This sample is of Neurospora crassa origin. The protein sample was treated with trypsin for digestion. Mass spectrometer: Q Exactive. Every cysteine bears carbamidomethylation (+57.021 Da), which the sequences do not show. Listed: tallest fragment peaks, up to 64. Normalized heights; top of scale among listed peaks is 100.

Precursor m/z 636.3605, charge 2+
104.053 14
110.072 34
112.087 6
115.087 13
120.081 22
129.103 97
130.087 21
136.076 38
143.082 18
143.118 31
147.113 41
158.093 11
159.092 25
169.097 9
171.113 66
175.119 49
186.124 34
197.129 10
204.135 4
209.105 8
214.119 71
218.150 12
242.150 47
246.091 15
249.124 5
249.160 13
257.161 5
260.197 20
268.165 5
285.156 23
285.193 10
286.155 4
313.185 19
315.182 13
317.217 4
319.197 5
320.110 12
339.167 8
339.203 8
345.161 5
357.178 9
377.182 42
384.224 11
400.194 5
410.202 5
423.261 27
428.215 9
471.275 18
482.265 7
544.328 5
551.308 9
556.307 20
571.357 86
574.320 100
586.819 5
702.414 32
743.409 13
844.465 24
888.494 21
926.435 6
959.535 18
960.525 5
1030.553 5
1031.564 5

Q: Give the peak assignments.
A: 129.10 is y1-18, 130.09 is y1-17, 143.12 is a2, 147.11 is y1, 159.09 is immonium W, 171.11 is b2, 214.12 is int AAA, 218.15 is y2, 242.15 is b3, 285.16 is int AAAA, 285.19 is a4, 313.19 is b4, 319.20 is y3, 357.18 is int PSAT, 384.22 is b5, 428.22 is int PSATA, 551.31 is y11^2+, 556.31 is y6-18, 574.32 is y6, 586.82 is y12^2+, 702.41 is y7, 888.49 is y8, 959.54 is y9

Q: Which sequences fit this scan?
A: VAAAAWKPSATAK (near certain, 99%)

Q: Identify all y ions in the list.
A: y1, y2, y3, y6, y7, y8, y9, y11 and y12.

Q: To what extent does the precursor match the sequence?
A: The error is +2.4 ppm, given a calculated m/z of 636.3590.